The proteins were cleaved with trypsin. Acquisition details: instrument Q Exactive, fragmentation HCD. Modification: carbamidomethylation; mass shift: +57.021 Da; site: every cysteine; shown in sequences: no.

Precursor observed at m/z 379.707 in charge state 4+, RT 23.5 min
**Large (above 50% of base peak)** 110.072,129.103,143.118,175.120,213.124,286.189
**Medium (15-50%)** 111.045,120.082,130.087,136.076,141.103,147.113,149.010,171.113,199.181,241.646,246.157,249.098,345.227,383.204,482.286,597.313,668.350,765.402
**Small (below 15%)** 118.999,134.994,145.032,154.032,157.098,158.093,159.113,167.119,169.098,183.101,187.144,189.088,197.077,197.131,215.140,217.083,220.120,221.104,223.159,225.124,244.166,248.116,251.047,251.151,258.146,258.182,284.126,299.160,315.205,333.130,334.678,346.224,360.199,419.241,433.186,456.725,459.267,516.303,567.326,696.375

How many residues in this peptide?
Its length is 14 residues.

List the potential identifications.
GLQHTTIPADHVAR
Match probability: 99%

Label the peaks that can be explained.
imm(H) (110.072) | a2 (143.118) | y1-NH3 (158.093) | b2 (171.113) | y1 (175.120) | y4^2+ (241.646) | y2 (246.157) | internal PAD (284.126) | y5^2+ (299.160) | y6^2+ (334.678) | y3 (345.227) | y7^2+ (383.204) | y4 (482.286) | y5 (597.313) | y6 (668.350) | y7 (765.402)

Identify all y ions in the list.
y1, y2, y3, y4, y5, y6 and y7.

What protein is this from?
Phosphoesterase (KsCSTR_35610, Q1Q6P8, Kuenenia stuttgartiensis), residues 209 to 222.

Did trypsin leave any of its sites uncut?
Missed cleavages: none.

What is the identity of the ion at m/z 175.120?
At m/z 175.120 the ion is y1, which denotes the last residue (R), charge 1+.